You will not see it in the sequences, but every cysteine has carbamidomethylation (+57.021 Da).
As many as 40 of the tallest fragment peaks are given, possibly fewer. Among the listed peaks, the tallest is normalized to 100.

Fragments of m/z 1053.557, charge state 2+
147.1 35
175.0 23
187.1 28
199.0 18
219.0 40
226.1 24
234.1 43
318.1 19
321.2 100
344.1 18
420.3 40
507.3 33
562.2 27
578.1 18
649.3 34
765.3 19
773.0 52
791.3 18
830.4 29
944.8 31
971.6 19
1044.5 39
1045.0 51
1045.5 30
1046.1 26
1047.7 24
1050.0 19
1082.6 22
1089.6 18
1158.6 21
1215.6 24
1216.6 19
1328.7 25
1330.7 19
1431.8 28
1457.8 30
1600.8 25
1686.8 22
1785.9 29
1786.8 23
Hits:
#1 SMVEDITGLRLLEAASVSSK: confident
PTMs: none | Theoretical neutral mass: 2105.1038 Da | Matched intensity: 68% | Backbone bonds with an ion: 15 of 19 | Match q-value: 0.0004 | Species: Homo sapiens
Peak assignments: {"321.2": "y3", "773.0": "y15^2", "1045.0": "parent-H2O^2", "234.1": "y2", "420.3": "y4", "219.0": "b2", "147.1": "y1", "649.3": "y7", "507.3": "y5", "944.8": "y18^2", "1457.8": "b13", "830.4": "y16^2", "1785.9": "b17", "1431.8": "y14", "562.2": "b5", "1328.7": "b12", "1215.6": "b11", "1786.8": "b17 isotope", "1686.8": "b16", "1330.7": "y13", "971.6": "b19-H2O^2", "1216.6": "b11 isotope", "318.1": "b3", "578.1": "y6"}

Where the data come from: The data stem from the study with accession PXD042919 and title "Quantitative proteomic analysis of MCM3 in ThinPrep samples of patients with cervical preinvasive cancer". Species of origin: Homo sapiens. Sample conditions: material: cervical cytology cells (ThinPrep liquid-based sample); method: Orbitrap Fusion, DDA. Enzymatic digestion was performed using trypsin. Fragments were measured at unit resolution, so match them within 0.5 m/z.